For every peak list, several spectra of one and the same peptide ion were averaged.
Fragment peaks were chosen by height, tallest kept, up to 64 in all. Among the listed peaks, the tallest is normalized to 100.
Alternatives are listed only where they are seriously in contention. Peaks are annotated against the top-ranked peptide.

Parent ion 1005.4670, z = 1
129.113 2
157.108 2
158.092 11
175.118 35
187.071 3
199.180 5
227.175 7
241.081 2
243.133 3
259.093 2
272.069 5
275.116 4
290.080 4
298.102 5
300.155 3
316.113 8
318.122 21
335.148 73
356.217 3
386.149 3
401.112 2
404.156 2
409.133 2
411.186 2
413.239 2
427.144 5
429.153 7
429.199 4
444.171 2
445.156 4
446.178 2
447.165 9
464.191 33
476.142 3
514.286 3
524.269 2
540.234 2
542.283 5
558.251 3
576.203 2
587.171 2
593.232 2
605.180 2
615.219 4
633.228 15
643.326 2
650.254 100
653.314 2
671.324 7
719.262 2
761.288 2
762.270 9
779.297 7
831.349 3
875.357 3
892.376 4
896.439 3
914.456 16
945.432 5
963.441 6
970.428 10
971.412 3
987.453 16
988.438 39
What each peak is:
immonium R	129.11
y(1)-H2O	157.11
y(1)	175.12
int. EG	187.07
a(2)	199.18
b(2)	227.18
int. EE-H2O	241.08
int. LE	243.13
int. EE	259.09
int. EC(+57.02)-H2O	272.07
int. EC(+57.02)	290.08
int. EGE-H2O	298.10
int. LEG	300.16
int. EGE	316.11
y(2)	335.15
b(3)	356.22
b(4)	413.24
int. LEGE	429.20
int. EGEE	445.16
y(3)-H2O	446.18
y(3)	464.19
int. GEEC(+57.02)	476.14
a(5)	514.29
b(5)-H2O	524.27
b(5)	542.28
y(4)-NH3	576.20
y(4)	593.23
y(5)-NH3	633.23
a(6)	643.33
y(5)	650.25
b(6)-H2O	653.31
b(6)	671.32
y(6)-H2O	761.29
y(6)-NH3	762.27
y(6)	779.30
b(7)	831.35
y(7)-NH3	875.36
y(7)	892.38
parent-H2O	987.45
parent-NH3	988.44
Matches:
* LLEGEEC(+57.02)R, probability 99%
Formula: C40H68N12O16S | Cleavages seen: 7 of 7 | Stretches of unproven order: none

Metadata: Sample: Homo sapiens. Ion dissociation was performed by HCD.